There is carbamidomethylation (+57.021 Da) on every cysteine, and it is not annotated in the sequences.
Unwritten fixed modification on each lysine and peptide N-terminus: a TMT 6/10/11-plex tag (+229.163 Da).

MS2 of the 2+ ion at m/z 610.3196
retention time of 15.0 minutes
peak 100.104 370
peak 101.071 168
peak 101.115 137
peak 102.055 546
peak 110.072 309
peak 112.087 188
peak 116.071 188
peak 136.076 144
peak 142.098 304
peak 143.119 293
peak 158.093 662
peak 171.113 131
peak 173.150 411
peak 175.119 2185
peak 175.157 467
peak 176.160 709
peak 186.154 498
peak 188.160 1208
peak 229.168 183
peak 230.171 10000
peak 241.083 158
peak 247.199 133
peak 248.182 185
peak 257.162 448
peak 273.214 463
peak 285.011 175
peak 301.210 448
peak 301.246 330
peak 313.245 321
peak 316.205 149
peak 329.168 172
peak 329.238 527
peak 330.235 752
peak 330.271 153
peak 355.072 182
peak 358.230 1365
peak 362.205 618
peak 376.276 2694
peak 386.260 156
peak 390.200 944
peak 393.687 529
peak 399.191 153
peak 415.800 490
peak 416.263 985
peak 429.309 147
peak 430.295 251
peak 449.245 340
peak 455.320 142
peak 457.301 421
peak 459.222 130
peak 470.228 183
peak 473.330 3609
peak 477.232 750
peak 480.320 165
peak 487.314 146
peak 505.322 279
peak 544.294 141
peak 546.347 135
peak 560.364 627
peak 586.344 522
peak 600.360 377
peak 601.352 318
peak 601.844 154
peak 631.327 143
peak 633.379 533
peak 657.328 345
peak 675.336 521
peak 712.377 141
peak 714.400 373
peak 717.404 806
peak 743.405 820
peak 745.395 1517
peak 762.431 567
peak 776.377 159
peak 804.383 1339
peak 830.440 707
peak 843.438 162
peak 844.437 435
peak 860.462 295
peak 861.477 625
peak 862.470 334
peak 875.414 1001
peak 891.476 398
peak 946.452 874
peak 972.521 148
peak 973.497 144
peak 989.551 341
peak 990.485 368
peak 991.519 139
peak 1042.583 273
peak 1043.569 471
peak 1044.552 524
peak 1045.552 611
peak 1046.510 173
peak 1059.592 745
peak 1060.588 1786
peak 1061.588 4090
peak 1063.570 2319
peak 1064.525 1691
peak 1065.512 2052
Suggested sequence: CSPTEAAVR, 0.99
Chemical formula: C47[13C]4H87N14[15N]O17S
Theoretical neutral mass: 1218.6230 Da
Intensity explained: 34%
Cleavages seen: 7 of 8
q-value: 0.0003
From protein: Hyaluronan and proteoglycan link protein 1 (HAPLN1, P10915)
Protein positions: 325-333
Species: Homo sapiens
Order taken from the database: P3-T4
Identified fragments: immonium E 102.06 | immonium R-NH3 112.09 | y1-NH3 158.09 | y1 175.12 | intact tag 230.17 | y2-NH3 257.16 | a1 362.21 | b1 390.20 | y4 416.26 | b2-H2O 459.22 | b2 477.23 | b4-H2O 657.33 | b4 675.34 | y7 743.41 | b5 804.38 | y8 830.44 | b6 875.41 | b7 946.45

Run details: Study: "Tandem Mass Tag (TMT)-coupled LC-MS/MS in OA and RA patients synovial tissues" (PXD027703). Organism(s): Homo sapiens. The sample: run type: fraction series; material: synovial tissue; mixed groups: rheumatoid arthritis pools and osteoarthritis pools; extract: high pH reversed-phase peptide fraction. Digested with trypsin. The mass spectrometer used was Q Exactive, with HCD as the fragmentation method.